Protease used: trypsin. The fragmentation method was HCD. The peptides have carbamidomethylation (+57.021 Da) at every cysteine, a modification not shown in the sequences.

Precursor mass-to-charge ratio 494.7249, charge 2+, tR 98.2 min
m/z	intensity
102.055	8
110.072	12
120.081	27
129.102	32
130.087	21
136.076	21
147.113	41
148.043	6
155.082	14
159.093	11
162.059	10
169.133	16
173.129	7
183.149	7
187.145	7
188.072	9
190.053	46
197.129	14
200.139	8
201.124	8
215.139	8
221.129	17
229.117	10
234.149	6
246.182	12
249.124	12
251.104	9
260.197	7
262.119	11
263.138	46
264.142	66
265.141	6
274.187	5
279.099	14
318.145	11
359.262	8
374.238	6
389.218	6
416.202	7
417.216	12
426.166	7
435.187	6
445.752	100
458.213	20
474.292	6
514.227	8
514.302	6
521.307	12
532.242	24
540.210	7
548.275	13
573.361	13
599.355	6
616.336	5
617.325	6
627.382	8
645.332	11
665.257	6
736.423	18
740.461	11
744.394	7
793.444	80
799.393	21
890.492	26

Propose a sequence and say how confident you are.
(+42.01)-M(+15.99)DYFNIK
Match probability: 99%

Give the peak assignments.
147.113 y1, 260.197 y2, 374.238 y3, 521.307 y4, 799.393 y6, 190.053 b1, 129.102 y1-18, 130.087 y1-17, 665.257 b5-64, 162.059 a1, 426.166 internal DYF, 540.210 internal DYFN, 120.081 imm F, 136.076 imm Y

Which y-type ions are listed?
y1, y2, y3, y4 and y6.

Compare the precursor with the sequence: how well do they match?
Calculated m/z 494.7259 implies an error of -1.9 ppm.

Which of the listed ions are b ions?
b1.

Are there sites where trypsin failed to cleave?
None present.